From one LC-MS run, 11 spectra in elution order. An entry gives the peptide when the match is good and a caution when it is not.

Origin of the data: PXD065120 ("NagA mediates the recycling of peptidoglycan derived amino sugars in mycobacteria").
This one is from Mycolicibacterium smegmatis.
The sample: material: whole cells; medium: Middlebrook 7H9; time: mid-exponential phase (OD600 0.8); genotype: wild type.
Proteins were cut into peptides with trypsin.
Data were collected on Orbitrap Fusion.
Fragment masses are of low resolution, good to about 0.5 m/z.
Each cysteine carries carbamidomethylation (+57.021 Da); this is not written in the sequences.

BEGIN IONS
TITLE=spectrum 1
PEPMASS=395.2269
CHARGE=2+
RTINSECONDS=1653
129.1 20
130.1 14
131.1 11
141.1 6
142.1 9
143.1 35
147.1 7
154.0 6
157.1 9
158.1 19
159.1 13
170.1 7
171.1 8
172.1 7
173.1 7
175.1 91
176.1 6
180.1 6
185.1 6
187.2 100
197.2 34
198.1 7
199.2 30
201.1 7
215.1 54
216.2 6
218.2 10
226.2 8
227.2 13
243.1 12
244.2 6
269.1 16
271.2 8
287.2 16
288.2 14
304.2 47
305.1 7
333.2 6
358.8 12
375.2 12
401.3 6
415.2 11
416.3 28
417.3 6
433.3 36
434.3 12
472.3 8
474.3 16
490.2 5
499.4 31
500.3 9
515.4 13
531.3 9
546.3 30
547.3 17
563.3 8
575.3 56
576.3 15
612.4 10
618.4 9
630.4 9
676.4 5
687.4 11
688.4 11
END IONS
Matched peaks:
187.2,a2
175.1,y1
575.3,y5
215.1,b2
304.2,y2
197.2,b2-H2O
158.1,y1-NH3
474.3,y4
287.2,y2-NH3
576.3,y5 isotope
688.4,y6
157.1,y1-H2O
417.3,y3
Matches:
1) TITGLER	0.99
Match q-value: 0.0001
Source protein: Uncharacterized protein MSMEG_2731/MSMEI_2664 (MSMEG_2731, A0QVX6)
Residues: 211-217
Neutral mass: 788.439 Da
Order taken from the database: none

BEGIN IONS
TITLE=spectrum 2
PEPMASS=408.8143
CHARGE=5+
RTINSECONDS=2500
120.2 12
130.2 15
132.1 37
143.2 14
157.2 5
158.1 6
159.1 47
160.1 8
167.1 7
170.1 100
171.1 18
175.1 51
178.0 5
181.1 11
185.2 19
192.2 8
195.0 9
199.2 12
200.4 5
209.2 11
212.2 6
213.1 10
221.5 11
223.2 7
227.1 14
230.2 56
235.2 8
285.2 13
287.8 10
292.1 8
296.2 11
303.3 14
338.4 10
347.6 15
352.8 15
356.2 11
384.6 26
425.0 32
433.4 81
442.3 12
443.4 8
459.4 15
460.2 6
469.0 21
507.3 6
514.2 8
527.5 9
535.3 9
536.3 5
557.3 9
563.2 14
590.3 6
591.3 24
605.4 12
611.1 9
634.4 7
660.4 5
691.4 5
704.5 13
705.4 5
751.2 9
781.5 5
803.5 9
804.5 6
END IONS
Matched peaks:
433.4,y7++
230.2,y3++
175.1,y1
159.1,Imm-W
425.0,b11+++
591.3,b5-NH3
469.0,y8++
459.4,y3
442.3,y3-NH3
120.2,Imm-F
356.2,y5++
287.8,y4++
557.3,y4-NH3
611.1,y10++
803.5,b7-NH3
460.2,y3 isotope
590.3,b5-H2O
158.1,y1-NH3
660.4,y11++
Matches:
1) WGLNHLVFHAPGHDQRR	0.99
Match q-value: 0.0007
Source protein: F420-dependent glucose-6-phosphate dehydrogenase (fgd, A0QQJ4)
Residues: 303-319
Neutral mass: 2039.035 Da
Order taken from the database: W1-L6, F8-H9, Q15-R16

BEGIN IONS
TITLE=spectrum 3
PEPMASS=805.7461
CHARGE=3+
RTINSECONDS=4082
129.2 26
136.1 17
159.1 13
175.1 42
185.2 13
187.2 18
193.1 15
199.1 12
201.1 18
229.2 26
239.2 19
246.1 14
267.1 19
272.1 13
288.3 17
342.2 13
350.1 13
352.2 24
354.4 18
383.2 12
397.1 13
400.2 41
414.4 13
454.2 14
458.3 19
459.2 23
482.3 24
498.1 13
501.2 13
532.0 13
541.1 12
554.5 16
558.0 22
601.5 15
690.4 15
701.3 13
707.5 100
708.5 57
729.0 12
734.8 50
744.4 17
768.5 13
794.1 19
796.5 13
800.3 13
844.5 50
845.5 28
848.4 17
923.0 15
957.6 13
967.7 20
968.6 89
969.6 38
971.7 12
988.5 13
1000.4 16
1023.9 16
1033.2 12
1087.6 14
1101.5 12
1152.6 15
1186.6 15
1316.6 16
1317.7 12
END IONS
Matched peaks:
707.5,y6
844.5,y7
734.8,y19+++ or y13-H2O++
175.1,y1
845.5,y7 isotope
229.2,y2-NH3
352.2,b3
482.3,y4
967.7,b17++
187.2,a2
354.4,y6++
136.1,Imm-Y
1316.6,y11
1000.4,b9
690.4,y6-NH3
246.1,y2
957.6,y8
701.3,b6
1317.7,y11 isotope
383.2,y3
Matches:
1) LTHEGYEVAVMDLLHPQVHAR	0.99
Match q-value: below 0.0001
Neutral mass: 2414.216 Da
Order taken from the database: L1-H3, E4-Y6, E7-A9, M11-L13, P16-Q17

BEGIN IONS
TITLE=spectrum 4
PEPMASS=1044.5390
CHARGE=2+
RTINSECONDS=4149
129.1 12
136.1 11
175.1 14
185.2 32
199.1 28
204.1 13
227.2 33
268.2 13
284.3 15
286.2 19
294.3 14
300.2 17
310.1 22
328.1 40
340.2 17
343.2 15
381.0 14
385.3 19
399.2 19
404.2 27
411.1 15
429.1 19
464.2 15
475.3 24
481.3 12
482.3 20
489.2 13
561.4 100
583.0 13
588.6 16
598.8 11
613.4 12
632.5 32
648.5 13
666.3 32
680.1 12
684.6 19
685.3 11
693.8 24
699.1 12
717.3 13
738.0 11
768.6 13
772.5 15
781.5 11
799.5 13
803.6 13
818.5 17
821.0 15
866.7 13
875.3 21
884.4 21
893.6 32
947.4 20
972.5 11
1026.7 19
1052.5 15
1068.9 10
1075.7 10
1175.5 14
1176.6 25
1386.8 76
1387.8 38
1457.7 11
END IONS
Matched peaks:
1386.8,y13
1387.8,y13 isotope
404.2,y4
1176.6,y11
693.8,y13++
475.3,y5
947.4,y9
286.2,b3-H2O
300.2,y3-NH3
818.5,y8
175.1,a2
204.1,y2
799.5,b8
129.1,y1-H2O
1457.7,y14
1075.7,y10
Matches:
1) TTTPETAPLTQEETIASLGK	0.98
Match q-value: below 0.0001
Source protein: FeS assembly protein SufB (sufB, A0QWZ9)
Residues: 2-21
Neutral mass: 2087.063 Da
Order taken from the database: T1-T6, E13-I15, S17-L18, G19-K20

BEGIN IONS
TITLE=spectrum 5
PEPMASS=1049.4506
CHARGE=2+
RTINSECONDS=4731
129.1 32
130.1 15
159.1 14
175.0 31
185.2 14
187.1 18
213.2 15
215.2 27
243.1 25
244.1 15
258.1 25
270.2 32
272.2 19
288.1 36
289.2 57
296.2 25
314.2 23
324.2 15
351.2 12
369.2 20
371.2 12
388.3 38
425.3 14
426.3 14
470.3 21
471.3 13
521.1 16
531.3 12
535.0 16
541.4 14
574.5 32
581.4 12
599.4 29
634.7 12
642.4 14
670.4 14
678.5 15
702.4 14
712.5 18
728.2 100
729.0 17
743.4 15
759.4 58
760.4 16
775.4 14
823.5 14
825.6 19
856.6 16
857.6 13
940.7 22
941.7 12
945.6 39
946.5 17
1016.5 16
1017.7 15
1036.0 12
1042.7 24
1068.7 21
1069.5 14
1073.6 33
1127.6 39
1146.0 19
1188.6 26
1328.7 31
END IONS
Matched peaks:
759.4,y6
289.2,y2
945.6,y7
388.3,y3
1073.6,y9
574.5,y4
175.0,y1
215.2,a2
1188.6,y10
243.1,b2
296.2,b3-H2O
314.2,b3
272.2,y2-NH3
946.5,y7 isotope
760.4,y6 isotope
1016.5,y8
702.4,y5
159.1,Imm-W
371.2,y3-NH3
531.3,a5
Matches:
1) EIAMNM(+15.99)GM(+15.99)DGAWGQWVNR	0.65
2) EIAM(+15.99)NM(+15.99)GMDGAWGQWVNR	0.20
3) EIAM(+15.99)NMGM(+15.99)DGAWGQWVNR	0.10
Source protein: Acyl-acyl-carrier protein desaturase DesA1 (des, I7FL78)
Residues: 86-103
Neutral mass: 2096.887 Da

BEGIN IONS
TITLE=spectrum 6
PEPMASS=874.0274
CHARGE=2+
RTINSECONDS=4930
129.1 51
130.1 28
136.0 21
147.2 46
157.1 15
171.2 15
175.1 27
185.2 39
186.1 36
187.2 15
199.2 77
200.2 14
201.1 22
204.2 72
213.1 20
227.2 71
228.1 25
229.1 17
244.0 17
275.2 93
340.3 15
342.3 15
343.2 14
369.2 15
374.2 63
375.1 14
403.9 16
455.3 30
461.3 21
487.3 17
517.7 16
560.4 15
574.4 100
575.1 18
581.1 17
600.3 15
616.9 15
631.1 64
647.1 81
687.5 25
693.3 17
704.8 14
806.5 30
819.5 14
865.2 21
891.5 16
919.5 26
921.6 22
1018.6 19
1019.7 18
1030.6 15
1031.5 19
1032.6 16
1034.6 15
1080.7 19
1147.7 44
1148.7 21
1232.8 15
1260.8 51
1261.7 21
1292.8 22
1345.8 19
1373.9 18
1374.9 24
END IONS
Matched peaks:
574.4,b10++
275.2,y3
647.1,y12++
199.2,a2
204.2,y2
227.2,b2
631.1,b11++
374.2,y4
1260.8,b11
129.1,y1-H2O
147.2,y1
1147.7,b10
455.3,b4
806.5,b7-NH3
687.5,b12++
1292.8,y12
865.2,p-H2O++
1261.7,b11 isotope
1148.7,b10 isotope
1080.7,y10
1345.8,a12
1373.9,b12
487.3,y5
340.3,b3
600.3,y6
375.1,y4 isotope
Matches:
1) LLLDPDRPVQLIVAGK	0.99
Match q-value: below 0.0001
Source protein: glycogen phosphorylase (MSMEG_4915, A0R1Y2)
Residues: 537-552
Neutral mass: 1746.040 Da
Order taken from the database: P5-D6, R7-Q10

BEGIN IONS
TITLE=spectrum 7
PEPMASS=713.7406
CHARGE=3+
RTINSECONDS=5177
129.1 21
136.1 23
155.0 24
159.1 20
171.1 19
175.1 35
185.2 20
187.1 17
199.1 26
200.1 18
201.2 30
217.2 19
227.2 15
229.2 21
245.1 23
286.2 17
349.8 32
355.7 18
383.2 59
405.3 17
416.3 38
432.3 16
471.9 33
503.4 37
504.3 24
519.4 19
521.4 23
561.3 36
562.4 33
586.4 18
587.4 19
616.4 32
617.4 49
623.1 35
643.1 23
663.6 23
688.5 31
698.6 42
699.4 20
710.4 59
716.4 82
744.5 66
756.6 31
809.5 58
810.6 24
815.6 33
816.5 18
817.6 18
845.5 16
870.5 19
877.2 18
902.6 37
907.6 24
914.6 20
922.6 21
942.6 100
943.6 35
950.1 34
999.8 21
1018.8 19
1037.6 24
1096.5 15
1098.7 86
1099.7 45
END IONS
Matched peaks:
942.6,y8
1098.7,b10
716.4,b6
617.4,b5
1099.7,b10 isotope
561.3,y5
943.6,y8 isotope
175.1,y1
471.9,y8++
521.4,y9++
129.1,a1
870.5,b8
877.2,b16++
845.5,y7
227.2,b2-NH3
Matches:
1) RSFILVPGIDVPFHSSVLR	0.99
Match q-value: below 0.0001
Source protein: Fatty acid synthase (MSMEI_4637, I7GCU8)
Residues: 1569-1587
Neutral mass: 2138.200 Da
Order taken from the database: R1-L5, P7-G8, I9-D10, F13-H14, V17-L18

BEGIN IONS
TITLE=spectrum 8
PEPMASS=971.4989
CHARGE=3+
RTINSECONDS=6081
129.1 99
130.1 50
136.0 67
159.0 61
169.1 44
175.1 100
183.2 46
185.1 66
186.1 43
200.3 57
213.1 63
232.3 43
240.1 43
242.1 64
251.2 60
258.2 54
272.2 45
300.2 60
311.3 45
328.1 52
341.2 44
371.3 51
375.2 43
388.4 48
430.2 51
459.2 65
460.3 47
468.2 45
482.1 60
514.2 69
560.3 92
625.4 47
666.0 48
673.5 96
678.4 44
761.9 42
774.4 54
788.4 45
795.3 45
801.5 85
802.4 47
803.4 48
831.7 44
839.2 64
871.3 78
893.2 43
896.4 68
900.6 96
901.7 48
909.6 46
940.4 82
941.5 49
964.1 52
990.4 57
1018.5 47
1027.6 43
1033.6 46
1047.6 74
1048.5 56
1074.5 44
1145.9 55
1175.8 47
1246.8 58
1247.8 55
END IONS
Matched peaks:
129.1,y1-H2O
900.6,y9
673.5,y7
560.3,y6
801.5,y8
1047.6,y10
136.0,Imm-Y
459.2,y5
1246.8,y12
1048.5,y10 isotope
1247.8,y12 isotope
388.4,y4
901.7,y9 isotope
1175.8,y11
802.4,y8 isotope
Matches:
1) AAM(+15.99)GYTGSATIEQLQQAQFVQITAAGLK	0.90
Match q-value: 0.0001
Source protein: Inosine-5'-monophosphate dehydrogenase (guaB, I7G4D6)
Residues: 518-545
Neutral mass: 2911.475 Da
Order taken from the database: A1-Q16, A25-K28

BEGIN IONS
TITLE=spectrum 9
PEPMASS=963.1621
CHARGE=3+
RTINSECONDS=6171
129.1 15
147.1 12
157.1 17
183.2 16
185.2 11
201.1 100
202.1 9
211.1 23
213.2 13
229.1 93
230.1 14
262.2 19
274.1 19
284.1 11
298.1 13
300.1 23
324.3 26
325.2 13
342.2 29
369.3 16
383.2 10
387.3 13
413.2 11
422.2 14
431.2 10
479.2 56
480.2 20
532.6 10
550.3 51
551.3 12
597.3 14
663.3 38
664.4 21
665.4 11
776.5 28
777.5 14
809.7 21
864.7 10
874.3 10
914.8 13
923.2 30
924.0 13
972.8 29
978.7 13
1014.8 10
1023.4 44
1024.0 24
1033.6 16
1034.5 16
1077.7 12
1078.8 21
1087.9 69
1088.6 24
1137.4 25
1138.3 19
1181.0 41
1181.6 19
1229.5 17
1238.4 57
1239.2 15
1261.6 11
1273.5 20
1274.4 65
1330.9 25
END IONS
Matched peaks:
201.1,a2
229.1,b2
1087.9,y20++
1238.4,y23++
479.2,y4
550.3,y5
1023.4,y19++
1181.0,y22++
663.3,y6
923.2,y17++
972.8,y18++
342.2,b3
776.5,y7
324.3,b3-H2O
1137.4,y21++
211.1,b2-H2O
809.7,y15++
664.4,y6 isotope
1273.5,y24++
480.2,y4 isotope
262.2,y2
1033.6,y10
129.1,y1-H2O
777.5,y7 isotope
422.2,y3
597.3,b6-H2O
147.1,y1
551.3,y5 isotope
413.2,b4
1261.6,y12
Matches:
1) EVIADSVETVVQAERLDGTVLLAGCDK	0.99
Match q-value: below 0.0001
Source protein: Dihydroxy-acid dehydratase (ilvD, I7FCR6)
Residues: 109-135
Neutral mass: 2886.464 Da
Order taken from the database: E1-V2, V11-Q12, A13-R15, L16-D17, G18-V20

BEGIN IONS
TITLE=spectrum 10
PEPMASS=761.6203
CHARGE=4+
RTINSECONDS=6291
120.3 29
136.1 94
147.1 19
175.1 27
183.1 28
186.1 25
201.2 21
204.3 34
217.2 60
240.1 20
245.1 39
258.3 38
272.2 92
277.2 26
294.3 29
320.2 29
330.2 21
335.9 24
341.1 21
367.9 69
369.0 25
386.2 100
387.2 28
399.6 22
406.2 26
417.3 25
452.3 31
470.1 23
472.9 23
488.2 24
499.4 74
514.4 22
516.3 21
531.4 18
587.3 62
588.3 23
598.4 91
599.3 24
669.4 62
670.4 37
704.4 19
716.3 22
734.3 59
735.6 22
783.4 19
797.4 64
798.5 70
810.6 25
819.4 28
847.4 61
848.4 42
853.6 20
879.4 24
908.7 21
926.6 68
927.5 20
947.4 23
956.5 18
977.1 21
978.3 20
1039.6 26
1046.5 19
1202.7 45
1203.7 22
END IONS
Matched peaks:
136.1,Imm-Y
272.2,b2
367.9,b6++
587.3,b5
847.4,b7
734.3,b6
848.4,b7 isotope
204.3,y2
294.3,b5++
819.4,b14++ or a7
810.6,y14++ or b14-H2O++
186.1,y2-H2O
417.3,y4
472.9,b8++
588.3,b5 isotope
716.3,b6-H2O or y6
977.1,y17++
516.3,b4
853.6,y7
147.1,y1
Matches:
1) RDPM(+15.99)AM(+15.99)LPFLGYNVGDYFAHWINVGK	0.99
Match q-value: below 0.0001
Source protein: Phosphoenolpyruvate carboxykinase [GTP] (pckG, A0QP32)
Residues: 460-485
Neutral mass: 3042.452 Da
Order taken from the database: R1-D2, P3-M4, L10-A19, H20-I22, N23-V24

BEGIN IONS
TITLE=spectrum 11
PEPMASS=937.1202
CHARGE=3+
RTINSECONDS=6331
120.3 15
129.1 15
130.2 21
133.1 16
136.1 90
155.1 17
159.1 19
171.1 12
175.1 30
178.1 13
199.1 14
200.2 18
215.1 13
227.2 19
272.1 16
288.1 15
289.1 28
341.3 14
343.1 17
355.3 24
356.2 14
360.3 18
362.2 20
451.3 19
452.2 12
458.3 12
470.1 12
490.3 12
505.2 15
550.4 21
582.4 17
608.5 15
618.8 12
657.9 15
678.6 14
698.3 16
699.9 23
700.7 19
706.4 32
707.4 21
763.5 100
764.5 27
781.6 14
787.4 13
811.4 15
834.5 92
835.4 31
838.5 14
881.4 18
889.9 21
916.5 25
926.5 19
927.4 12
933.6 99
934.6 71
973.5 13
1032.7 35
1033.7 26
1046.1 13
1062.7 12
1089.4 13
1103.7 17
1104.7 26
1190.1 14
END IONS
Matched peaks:
763.5,y7
933.6,y9
834.5,y8
136.1,Imm-Y
934.6,y9 isotope
1032.7,y10
706.4,y6
835.4,y8 isotope
175.1,y1
764.5,y7 isotope
1033.7,y10 isotope
550.4,y4
451.3,y3
1103.7,y11
288.1,y2
199.1,b2-H2O
Matches:
1) DTYPEQNLDNDLCQAVVAGGVVYLR	0.90
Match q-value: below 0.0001
Neutral mass: 2808.339 Da
Order taken from the database: D1-Q14, G20-V21